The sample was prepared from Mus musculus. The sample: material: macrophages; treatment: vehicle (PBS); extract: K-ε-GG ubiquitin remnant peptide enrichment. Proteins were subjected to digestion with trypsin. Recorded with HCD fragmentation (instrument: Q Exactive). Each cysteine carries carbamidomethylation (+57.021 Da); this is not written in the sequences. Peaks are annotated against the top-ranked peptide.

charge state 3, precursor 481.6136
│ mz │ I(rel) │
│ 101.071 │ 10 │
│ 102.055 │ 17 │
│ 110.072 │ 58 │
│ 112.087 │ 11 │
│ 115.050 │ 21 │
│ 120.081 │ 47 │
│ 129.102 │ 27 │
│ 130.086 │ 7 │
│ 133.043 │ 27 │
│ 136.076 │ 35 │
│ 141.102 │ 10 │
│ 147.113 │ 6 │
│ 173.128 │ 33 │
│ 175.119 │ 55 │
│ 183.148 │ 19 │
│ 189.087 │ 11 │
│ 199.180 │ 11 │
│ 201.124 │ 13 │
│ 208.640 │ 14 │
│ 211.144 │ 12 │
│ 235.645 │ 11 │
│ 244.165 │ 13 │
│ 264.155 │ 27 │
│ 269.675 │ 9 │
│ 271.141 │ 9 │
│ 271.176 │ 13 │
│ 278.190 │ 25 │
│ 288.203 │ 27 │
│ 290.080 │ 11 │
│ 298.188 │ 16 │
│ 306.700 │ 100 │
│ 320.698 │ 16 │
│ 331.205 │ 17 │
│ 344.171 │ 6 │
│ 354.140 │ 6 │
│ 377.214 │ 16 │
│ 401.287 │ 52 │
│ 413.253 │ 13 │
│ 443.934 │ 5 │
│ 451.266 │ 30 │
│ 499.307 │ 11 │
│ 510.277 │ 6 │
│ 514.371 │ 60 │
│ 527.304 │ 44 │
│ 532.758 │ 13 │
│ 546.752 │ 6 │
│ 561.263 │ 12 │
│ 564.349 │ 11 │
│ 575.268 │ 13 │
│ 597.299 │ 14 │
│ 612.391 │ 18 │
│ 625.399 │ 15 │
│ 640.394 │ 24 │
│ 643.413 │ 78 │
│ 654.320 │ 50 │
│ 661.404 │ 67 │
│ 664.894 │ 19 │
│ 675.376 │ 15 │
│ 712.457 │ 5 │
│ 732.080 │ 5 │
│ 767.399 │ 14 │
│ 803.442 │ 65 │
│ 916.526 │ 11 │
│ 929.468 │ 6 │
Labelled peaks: 175.119 [y1]; 288.203 [y2]; 401.287 [y3]; 514.371 [y4]; 643.413 [y5]; 803.442 [y6]; 916.526 [y7]; 527.304 [b3]; 264.155 [b3++]; 640.394 [b4]; 320.698 [b4++]; 929.468 [b6]; 271.176 [y2-NH3]; 625.399 [y5-H2O]; 510.277 [b3-NH3]; 499.307 [a3]; 612.391 [a4]; 101.071 [immonium Q]; 102.055 [immonium E]; 112.087 [immonium R-NH3]; 133.043 [immonium C(cam)]
Peptide call: RK[+114.0429]QICELLLR [confident]
Calculated mass: 1441.8188 Da | Protein match: Poly [ADP-ribose] polymerase tankyrase-2 (Tnks2, Q3UES3) | Precursor neutral mass: 1441.819 Da | Order taken from the database: R1-Q3